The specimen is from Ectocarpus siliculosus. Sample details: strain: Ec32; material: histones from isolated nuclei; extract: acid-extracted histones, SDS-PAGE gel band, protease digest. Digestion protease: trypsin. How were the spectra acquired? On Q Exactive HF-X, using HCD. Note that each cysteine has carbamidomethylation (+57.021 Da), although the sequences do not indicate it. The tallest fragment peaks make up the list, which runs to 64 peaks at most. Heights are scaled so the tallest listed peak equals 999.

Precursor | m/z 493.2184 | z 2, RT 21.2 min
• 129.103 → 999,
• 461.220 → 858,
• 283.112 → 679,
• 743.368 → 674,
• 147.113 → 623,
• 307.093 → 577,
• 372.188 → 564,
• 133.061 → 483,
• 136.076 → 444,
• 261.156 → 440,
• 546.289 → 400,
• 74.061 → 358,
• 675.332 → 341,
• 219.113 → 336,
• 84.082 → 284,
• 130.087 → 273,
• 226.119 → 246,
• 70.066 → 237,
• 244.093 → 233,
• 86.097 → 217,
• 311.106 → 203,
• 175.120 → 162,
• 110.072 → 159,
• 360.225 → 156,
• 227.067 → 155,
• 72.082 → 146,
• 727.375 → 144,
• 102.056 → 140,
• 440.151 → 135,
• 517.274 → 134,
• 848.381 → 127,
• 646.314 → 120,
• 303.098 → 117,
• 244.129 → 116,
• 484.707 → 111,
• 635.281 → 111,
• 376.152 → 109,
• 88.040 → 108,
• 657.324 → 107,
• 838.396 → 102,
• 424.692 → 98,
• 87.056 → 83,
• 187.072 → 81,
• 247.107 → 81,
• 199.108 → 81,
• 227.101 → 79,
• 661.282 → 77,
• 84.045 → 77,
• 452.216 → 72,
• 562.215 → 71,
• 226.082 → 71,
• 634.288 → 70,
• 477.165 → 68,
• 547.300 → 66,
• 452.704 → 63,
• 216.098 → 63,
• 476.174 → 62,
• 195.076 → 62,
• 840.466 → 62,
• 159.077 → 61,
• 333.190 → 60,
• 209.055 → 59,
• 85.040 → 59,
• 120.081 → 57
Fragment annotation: 129.10 -> y1-H2O; 461.22 -> precursor-CH4SO²⁺; 283.11 -> a2; 147.11 -> y1; 136.08 -> Y immonium; 261.16 -> y2; 546.29 -> y5; 675.33 -> y6; 84.08 -> K-NH3 immonium; 130.09 -> y1-NH3; 311.11 -> b2; 360.23 -> y3; 72.08 -> V immonium; 102.06 -> E immonium; 440.15 -> b3; 244.13 -> y2-NH3; 484.71 -> precursor-NH3²⁺; 376.15 -> b3-CH4SO; 657.32 -> y6-H2O; 838.40 -> y7; 87.06 -> N immonium; 247.11 -> b2-CH4SO; 661.28 -> b6-CH4SO; 84.05 -> E-H2O immonium; 562.22 -> b5-CH4SO
Peptide candidates:
- M(ox)YEGEVNK (confidence 0.99)
Calculated monoisotopic mass: 984.4222 Da
Error: -0.0 ppm
Share of listed intensity explained: 52%
Bonds covered: 6 of 7
From protein: Uncharacterized protein (Esi_0000_0020, D8LAT7)
Location: 69-76
Taxon: Ectocarpus siliculosus
Observed mass: 984.422 Da